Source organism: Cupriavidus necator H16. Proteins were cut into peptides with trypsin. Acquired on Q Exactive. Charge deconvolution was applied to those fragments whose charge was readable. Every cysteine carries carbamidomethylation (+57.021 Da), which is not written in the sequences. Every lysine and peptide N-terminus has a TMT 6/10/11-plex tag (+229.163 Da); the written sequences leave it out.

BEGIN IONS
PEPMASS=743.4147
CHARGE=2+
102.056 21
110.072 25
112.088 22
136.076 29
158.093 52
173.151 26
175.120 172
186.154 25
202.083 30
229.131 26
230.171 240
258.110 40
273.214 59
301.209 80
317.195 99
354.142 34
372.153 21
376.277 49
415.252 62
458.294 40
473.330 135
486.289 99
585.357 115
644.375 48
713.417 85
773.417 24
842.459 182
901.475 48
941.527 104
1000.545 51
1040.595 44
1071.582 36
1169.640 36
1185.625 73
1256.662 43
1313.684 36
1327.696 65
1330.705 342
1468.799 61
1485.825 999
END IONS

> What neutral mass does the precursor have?
Computed: 1484.815 Da. Method: (m/z − 1.00728) × 2.

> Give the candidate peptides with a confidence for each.
  ANAVQEVVEAAR (very strong, 99%)

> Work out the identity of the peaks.
immonium E (102.056), immonium R-17 (112.088), y1-17 (158.093), y1 (175.120), y2-17 (229.131), cleaved tag (230.171), internal QE (258.110), a1 (273.214), b1 (301.209), y3 (317.195), b2 (415.252), a3 (458.294), b3 (486.289), b4 (585.357), y6 (644.375), b5 (713.417), y7 (773.417), b6 (842.459), y8 (901.475), b7 (941.527), y9 (1000.545), b8 (1040.595), y10 (1071.582), b9 (1169.640), y11 (1185.625), parent (1485.825)

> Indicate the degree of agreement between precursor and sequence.
The computed m/z is 743.4148; the error is therefore -0.1 ppm.

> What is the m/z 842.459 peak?
mz=842.459; ion=b6; description=the first 6 residues (ANAVQE), charge 1+

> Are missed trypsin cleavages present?
Count: 0.

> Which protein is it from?
Small ribosomal subunit protein uS2 (rpsB, Q0KA16), residues 225 to 236.